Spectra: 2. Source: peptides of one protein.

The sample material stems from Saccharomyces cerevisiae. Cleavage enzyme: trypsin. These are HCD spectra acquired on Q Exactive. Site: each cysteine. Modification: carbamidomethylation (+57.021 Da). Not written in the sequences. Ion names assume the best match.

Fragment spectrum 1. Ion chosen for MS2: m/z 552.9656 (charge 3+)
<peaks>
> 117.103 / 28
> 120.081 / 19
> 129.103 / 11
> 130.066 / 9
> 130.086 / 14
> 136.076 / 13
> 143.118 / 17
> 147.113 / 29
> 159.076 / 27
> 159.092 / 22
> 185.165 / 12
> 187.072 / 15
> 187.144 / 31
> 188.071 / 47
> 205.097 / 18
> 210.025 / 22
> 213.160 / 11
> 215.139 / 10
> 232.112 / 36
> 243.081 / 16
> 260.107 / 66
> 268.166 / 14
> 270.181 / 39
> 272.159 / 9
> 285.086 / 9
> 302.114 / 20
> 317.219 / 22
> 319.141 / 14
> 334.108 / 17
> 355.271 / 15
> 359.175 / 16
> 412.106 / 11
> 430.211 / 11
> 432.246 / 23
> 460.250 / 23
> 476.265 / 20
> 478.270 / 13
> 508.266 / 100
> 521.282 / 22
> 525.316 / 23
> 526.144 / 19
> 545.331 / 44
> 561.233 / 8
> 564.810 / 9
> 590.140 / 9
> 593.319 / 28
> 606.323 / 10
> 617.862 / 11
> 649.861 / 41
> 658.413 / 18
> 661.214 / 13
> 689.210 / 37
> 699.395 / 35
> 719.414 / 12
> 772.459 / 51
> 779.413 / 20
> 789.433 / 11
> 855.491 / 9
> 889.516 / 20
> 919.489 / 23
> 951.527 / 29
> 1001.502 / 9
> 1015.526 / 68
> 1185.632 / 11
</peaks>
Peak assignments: y8++ (508.266); y8 (1015.526); b2 (260.107); y11++ (649.861); int VLG (270.181); a2 (232.112); y12++ (699.395); y1 (147.113); y8-CH4SO (951.527); y10++ (593.319); y8-CH4SO++ (476.265); y13++ (779.413); b3 (359.175); int GLP (268.166); y1-NH3 (130.086); y1-H2O (129.103); y10 (1185.632); y11-CH4SO++ (617.862); y6 (789.433); int CVLG (430.211); y9++ (564.810)
First choice: VCVLGLPEELM(ox)RPK [99%]
Likely co-fragmented peptide: DAM(ox)NLLDGIK/2 at m/z 553.28, with b2 (187.072); y3 (317.219); b3 (334.108); y4 (432.246); y5 (545.331); b5 (561.233); y6 (658.413); y7 (772.459); y8 (919.489)

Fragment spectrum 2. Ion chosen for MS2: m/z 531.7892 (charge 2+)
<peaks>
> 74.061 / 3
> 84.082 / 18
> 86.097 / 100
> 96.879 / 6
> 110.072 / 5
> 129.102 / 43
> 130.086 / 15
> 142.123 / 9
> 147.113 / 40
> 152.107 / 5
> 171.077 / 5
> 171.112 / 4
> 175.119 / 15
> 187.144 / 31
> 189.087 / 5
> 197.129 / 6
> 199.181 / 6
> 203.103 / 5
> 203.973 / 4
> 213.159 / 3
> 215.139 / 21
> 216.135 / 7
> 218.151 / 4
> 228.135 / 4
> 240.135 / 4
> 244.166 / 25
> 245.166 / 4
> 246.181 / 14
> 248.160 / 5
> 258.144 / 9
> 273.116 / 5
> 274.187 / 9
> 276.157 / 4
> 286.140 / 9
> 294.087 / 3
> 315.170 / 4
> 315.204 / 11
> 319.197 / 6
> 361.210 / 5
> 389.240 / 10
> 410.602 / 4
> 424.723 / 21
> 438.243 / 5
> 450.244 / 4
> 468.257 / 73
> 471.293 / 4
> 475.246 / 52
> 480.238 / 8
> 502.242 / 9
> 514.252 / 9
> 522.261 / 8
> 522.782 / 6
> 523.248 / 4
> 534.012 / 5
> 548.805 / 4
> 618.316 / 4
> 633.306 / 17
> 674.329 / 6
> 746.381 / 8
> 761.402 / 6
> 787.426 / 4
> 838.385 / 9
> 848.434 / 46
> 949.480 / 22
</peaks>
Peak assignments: imm(L/I) (86.097); y8++ (475.246); y7 (848.434); y1-H2O (129.102); y1 (147.113); a2 (187.144); y8 (949.480); b2 (215.139); y7++ (424.723); imm(K-NH3) (84.082); y5 (633.306); y1-NH3 (130.086); y3 (389.240); y2-H2O (258.144); int SK (216.135); precursor-H2O++ (522.782); b6 (674.329); b2-H2O (197.129); y6 (761.402); int TS (189.087); int TS-H2O (171.077); b7 (787.426); y2 (276.157); imm(T) (74.061)
First choice: ITSKEDLEK [99%]

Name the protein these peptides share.
Ribosomal RNA-processing protein 12 (RRP12, Q12754).

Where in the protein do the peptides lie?
ITSKEDLEK (681-689), VCVLGLPEELMRPK (952-965).

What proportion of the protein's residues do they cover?
Covered residues: 23/1228 (2%).